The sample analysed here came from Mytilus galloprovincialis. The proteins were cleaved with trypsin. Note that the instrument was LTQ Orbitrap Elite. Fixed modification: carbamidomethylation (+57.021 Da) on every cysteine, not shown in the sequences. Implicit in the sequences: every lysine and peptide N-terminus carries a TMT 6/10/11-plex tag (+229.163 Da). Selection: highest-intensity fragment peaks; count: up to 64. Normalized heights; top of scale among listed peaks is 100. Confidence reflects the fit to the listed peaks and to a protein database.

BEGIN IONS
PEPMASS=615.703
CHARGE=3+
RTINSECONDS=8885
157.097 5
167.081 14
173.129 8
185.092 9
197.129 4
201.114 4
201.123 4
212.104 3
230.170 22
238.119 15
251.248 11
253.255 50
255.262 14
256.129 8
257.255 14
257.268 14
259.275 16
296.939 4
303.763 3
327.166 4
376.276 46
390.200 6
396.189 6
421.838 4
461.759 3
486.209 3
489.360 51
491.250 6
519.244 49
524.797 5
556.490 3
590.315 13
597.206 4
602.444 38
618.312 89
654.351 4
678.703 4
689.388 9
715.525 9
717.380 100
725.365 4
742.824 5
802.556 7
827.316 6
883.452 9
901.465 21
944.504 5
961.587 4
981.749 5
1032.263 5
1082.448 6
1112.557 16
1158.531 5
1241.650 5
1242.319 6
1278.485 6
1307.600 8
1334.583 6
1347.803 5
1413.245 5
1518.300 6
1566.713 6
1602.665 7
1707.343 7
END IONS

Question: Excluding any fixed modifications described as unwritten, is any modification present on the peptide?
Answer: No.

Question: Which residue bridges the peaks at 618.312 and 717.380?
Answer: The gap comes to 99.068. The residue that fits is valine (V), residue mass 99.068.

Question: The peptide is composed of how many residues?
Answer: It has 13 residues.

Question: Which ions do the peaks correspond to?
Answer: 376.28 -> y1 | 489.36 -> y2 | 602.44 -> y3 | 715.53 -> y4 | 802.56 -> y5 | 390.20 -> b1 | 519.24 -> b2 | 618.31 -> b3 | 717.38 -> b4 | 901.47 -> b6 | 883.45 -> b6-18 | 1112.56 -> b9-18 | 491.25 -> a2 | 590.32 -> a3 | 689.39 -> a4 | 157.10 -> internal PS-28 | 167.08 -> internal PS-18 | 173.13 -> internal SL-28 | 185.09 -> internal PS | 197.13 -> internal VP | 201.12 -> internal SL | 238.12 -> internal PSA-18 | 256.13 -> internal PSA | 327.17 -> internal PSAA | 230.17 -> whole tag

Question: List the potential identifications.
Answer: CEVVPSAASLLIK
Probability: 99%

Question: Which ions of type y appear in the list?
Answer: y1, y2, y3, y4 and y5.

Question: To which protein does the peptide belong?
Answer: Large ribosomal subunit protein uL11 (MGAL_10B088256, A0A8B6CEW5), residues 71 to 83.